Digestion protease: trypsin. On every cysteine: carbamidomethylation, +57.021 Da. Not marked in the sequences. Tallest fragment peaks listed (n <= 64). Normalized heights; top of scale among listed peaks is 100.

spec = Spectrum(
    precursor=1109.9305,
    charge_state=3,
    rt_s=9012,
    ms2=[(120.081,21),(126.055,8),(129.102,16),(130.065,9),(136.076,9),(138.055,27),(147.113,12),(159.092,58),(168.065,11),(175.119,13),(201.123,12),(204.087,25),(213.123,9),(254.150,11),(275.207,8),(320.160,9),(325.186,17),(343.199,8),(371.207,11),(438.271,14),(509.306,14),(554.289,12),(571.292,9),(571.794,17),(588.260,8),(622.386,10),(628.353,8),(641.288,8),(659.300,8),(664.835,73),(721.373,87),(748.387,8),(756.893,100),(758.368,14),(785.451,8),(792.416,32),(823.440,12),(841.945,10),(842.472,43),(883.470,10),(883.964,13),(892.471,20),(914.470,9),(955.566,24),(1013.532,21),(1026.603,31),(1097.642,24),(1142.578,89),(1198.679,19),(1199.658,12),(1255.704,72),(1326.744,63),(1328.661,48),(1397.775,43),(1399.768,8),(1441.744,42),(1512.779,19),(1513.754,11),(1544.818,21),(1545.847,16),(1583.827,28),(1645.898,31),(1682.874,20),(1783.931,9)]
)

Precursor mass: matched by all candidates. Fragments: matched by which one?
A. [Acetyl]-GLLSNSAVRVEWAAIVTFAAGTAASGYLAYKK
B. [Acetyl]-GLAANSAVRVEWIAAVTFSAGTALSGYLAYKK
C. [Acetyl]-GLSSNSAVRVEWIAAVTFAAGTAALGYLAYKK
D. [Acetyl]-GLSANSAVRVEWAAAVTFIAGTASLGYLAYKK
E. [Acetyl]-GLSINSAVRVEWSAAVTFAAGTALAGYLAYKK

The peptide is [Acetyl]-GLSSNSAVRVEWIAAVTFAAGTAALGYLAYKK (C). Matched ions (b and y): 8 for A, 8 for B, 37 for C, 9 for D and 28 for E.

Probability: 0.99
Marked peaks:
147.113	y1 +K
275.207	y2 +K
438.271	y3 +Y
509.306	y4 +A
622.386	y5 +L
785.451	y6 +Y
842.472	y7 +G
955.566	y8 +L
1026.603	y9 +A
1097.642	y10 +A
1198.679	y11 +T
1255.704	y12 +G
628.353	y12²⁺
1326.744	y13 +A
1397.775	y14 +A
1645.898	y16 +TF
823.440	y16²⁺
213.123	b2 +[Acetyl]-GL
588.260	b6
659.300	b7 +A
758.368	b8 +V
914.470	b9 +R
1013.532	b10 +V
1142.578	b11 +E
571.794	b11²⁺
1328.661	b12 +W
664.835	b12²⁺
1441.744	b13 +I
721.373	b13²⁺
1512.779	b14 +A
756.893	b14²⁺
1583.827	b15 +A
792.416	b15²⁺
1682.874	b16 +V
841.945	b16²⁺
1783.931	b17 +T
892.471	b17²⁺
129.102	y1-H2O
641.288	b7-H2O
748.387	b14-NH3²⁺
883.470	b17-H2O²⁺
883.964	b17-NH3²⁺
201.123	internal-LS
320.160	internal-TFA
343.199	internal-AAVT
371.207	internal-WIA
120.081	F immonium
136.076	Y immonium
159.092	W immonium